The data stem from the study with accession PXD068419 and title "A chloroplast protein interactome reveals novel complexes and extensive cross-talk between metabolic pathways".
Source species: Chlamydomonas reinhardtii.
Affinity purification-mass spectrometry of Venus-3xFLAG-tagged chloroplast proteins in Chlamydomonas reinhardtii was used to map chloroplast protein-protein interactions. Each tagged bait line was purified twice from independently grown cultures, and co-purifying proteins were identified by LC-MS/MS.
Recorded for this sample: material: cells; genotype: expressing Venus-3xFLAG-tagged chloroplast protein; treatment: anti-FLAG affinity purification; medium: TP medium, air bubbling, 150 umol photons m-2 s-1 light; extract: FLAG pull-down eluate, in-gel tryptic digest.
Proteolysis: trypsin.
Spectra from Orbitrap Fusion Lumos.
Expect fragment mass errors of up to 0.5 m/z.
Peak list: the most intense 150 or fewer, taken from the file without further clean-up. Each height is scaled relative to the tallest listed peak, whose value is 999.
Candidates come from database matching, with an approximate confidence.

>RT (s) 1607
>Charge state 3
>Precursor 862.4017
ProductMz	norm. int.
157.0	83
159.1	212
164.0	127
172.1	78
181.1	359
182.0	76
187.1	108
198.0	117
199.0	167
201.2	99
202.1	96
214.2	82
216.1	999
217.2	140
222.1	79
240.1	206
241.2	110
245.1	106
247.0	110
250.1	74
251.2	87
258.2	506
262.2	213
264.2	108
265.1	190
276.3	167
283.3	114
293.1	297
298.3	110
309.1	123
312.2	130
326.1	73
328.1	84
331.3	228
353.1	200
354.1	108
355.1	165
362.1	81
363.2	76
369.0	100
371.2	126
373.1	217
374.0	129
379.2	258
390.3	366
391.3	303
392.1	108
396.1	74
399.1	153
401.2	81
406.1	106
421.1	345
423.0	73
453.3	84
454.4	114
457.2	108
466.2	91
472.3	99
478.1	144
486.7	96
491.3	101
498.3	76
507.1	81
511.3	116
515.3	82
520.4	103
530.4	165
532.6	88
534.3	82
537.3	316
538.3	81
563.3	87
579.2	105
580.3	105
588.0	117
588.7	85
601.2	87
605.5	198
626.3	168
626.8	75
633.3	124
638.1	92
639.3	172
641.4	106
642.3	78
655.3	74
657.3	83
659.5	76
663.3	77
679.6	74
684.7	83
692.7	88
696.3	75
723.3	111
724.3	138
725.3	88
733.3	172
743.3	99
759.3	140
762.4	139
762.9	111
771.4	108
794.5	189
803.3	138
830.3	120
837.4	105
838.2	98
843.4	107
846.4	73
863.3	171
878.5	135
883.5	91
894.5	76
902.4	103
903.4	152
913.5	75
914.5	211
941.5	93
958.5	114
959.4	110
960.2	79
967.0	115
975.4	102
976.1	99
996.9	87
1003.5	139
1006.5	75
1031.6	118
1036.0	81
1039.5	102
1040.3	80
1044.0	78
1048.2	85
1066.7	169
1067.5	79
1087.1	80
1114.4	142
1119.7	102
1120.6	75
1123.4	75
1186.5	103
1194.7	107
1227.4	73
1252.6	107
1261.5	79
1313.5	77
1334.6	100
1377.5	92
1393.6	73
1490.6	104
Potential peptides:
* SQYEQLAEQNRKDAEAWFNEK as its M+1 isotope 0.90
Mods: none | Elemental formula: C112H166N32O39 | Explained intensity: 17% | Order not fixed by the main ion series: S1-Q2, E4-E15, E20-K21
Labelled peaks: Imm-W 159.1, b2+ 216.1, y2-H2O+ 258.2, y2+ 276.3, b3+ 379.2, y3+ 390.3, b4-NH3+ 491.3, y4+ 537.3, y4+ isotope 538.3, y5+ 723.3, y6+ 794.5